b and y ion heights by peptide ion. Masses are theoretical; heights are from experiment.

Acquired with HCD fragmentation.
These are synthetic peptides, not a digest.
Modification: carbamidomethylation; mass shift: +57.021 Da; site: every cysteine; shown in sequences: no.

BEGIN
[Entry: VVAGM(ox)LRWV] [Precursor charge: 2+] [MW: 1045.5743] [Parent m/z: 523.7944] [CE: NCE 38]
mz, RelativeIntensity, Annotation
118.086, 133, y1+
199.144, 733, b2+
304.166, 67, y2+
460.267, 167, y3+
573.351, 333, y4+
720.386, 67, y5+
743.423, 67, b7+
777.408, 400, y6+
848.445, 1000, y7+
947.513, 100, y8+
END

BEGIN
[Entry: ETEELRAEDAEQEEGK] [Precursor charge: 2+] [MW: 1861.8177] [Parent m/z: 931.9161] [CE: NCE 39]
mz, RelativeIntensity, Annotation
147.113, 400, y1+
204.134, 1000, y2+
231.098, 160, b2+
333.177, 320, y3+
360.140, 120, b3+
462.219, 240, y4+
602.267, 120, b5+
758.368, 160, b6+
1073.475, 990, b9+
1144.512, 280, b10+
1273.554, 610, b11+
1401.613, 220, b12+
1530.655, 120, b13+
END

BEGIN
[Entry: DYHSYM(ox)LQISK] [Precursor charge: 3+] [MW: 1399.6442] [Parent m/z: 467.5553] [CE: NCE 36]
mz, RelativeIntensity, Annotation
147.113, 420, y1+
234.145, 1000, y2+
279.098, 10, b2+
333.630, 20, b5++
347.229, 450, y3+
407.147, 40, b6++
416.156, 440, b3+
475.287, 180, y4+
503.188, 350, b4+
588.372, 220, y5+
666.252, 310, b5+
735.407, 20, y6+
813.287, 290, b6+
926.371, 20, b7+
1054.430, 10, b8+
END

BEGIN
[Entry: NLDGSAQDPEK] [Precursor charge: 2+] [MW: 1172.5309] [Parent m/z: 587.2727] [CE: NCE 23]
mz, RelativeIntensity, Annotation
147.113, 20, y1+
228.134, 490, b2+
343.161, 100, b3+
373.208, 110, y3+
400.183, 20, b4+
473.709, 20, y9++
487.215, 30, b5+
488.235, 60, y4+
530.251, 80, y10++
558.252, 10, b6+
616.294, 60, y5+
686.310, 20, b7+
687.331, 120, y6+
774.363, 70, y7+
801.337, 40, b8+
831.384, 320, y8+
946.411, 1000, y9+
1027.433, 10, b10+
END

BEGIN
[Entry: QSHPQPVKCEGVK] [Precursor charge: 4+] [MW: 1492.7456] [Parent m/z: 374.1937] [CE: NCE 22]
mz, RelativeIntensity, Annotation
147.113, 100, y1+
225.608, 30, b4++
246.181, 40, y2+
289.638, 40, b5++
296.642, 50, y5++
303.203, 110, y3+
306.169, 180, y8+++
353.157, 110, b3+
360.689, 150, y6++
381.206, 890, y10+++
410.223, 120, y7++
426.892, 60, y11+++
432.245, 40, y4+
449.887, 30, b12+++
450.210, 300, b4+
455.903, 160, y12+++
458.750, 1000, y8++
571.305, 360, y10++
592.276, 130, y5+
720.371, 160, y6+
774.389, 10, b7+
819.439, 40, y7+
916.492, 90, y8+
END

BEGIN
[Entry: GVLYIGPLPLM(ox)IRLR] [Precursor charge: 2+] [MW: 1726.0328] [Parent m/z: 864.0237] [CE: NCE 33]
mz, RelativeIntensity, Annotation
157.097, 100, b2+
175.119, 270, y1+
270.181, 1000, b3+
288.203, 60, y2+
433.245, 440, b4+
444.304, 30, y3+
457.784, 30, y7++
546.329, 100, b5+
557.388, 30, y4+
562.852, 90, y9++
591.363, 150, y10++
603.350, 50, b6+
647.905, 100, y11++
700.403, 30, b7+
704.424, 10, y5+
729.437, 90, y12++
785.979, 60, y13++
813.487, 50, b8+
914.560, 70, y7+
1124.697, 120, y9+
1181.719, 240, y10+
1294.803, 70, y11+
1457.866, 20, y12+
1570.950, 20, y13+
END

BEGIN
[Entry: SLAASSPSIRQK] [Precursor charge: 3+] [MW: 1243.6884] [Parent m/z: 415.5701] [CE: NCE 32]
mz, RelativeIntensity, Annotation
147.113, 100, y1+
201.123, 450, b2+
272.160, 70, b3+
275.171, 30, y2+
316.198, 40, y5++
364.724, 830, y6++
408.240, 290, y7++
431.272, 90, y3+
451.756, 150, y8++
487.275, 140, y9++
522.793, 170, y10++
544.357, 90, y4+
631.389, 270, y5+
728.441, 1000, y6+
815.473, 180, y7+
902.505, 290, y8+
973.543, 30, y9+
END

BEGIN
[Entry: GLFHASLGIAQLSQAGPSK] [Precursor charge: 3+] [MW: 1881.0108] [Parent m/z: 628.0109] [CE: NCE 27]
mz, RelativeIntensity, Annotation
147.113, 30, y1+
171.113, 20, b2+
234.145, 20, y2+
331.198, 130, y3+
337.677, 10, y7++
388.219, 240, y4+
392.211, 30, b8++
394.219, 50, y8++
448.753, 110, b9++
455.240, 20, b4+
458.248, 70, y9++
459.256, 200, y5+
484.272, 180, b10++
493.767, 70, y10++
526.277, 50, b5+
548.301, 160, b11++
587.315, 130, y6+
604.843, 80, b12++
613.309, 40, b6+
648.359, 20, b13++
674.347, 1000, y7+
712.388, 20, b14++
726.393, 80, b7+
747.907, 50, b15++
776.418, 10, b16++
783.415, 480, b8+
787.431, 570, y8+
896.499, 510, b9+
915.489, 280, y9+
967.536, 240, b10+
986.527, 130, y10+
1095.595, 200, b11+
1208.679, 10, b12+
END

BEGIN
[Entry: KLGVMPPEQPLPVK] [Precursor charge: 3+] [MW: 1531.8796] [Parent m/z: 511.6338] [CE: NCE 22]
mz, RelativeIntensity, Annotation
147.113, 40, y1+
242.186, 10, b2+
277.189, 250, y5++
313.688, 130, b6++
341.218, 40, y6++
343.234, 190, y3+
362.215, 80, b7++
398.276, 140, b4+
426.736, 120, b8++
454.266, 20, y8++
456.318, 10, y4+
490.765, 220, b9++
502.792, 480, y9++
529.317, 890, b5+
553.371, 1000, y5+
568.313, 40, y10++
595.834, 10, b11++
626.369, 220, b6+
644.360, 60, b12++
681.429, 140, y6+
810.472, 110, y7+
852.465, 280, b8+
907.525, 210, y8+
980.523, 130, b9+
1004.578, 20, y9+
END

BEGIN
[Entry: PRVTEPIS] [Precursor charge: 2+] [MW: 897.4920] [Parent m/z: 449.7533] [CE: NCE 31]
mz, RelativeIntensity, Annotation
106.050, 100, y1+
219.134, 10, y2+
227.642, 10, b4++
254.161, 60, b2+
292.164, 100, b5++
316.187, 50, y3+
340.690, 1000, b6++
353.230, 40, b3+
454.277, 90, b4+
583.320, 890, b5+
680.373, 300, b6+
793.457, 110, b7+
801.446, 20, y7+
END

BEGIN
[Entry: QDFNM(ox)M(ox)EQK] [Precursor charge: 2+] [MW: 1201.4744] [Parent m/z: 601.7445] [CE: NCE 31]
mz, RelativeIntensity, Annotation
147.113, 1000, y1+
244.093, 780, b2+
275.171, 627, y2+
391.161, 169, b3+
404.214, 322, y3+
406.667, 169, y6++
480.202, 271, y7++
551.249, 796, y4+
698.285, 796, y5+
812.328, 864, y6+
959.396, 593, y7+
1074.423, 271, y8+
END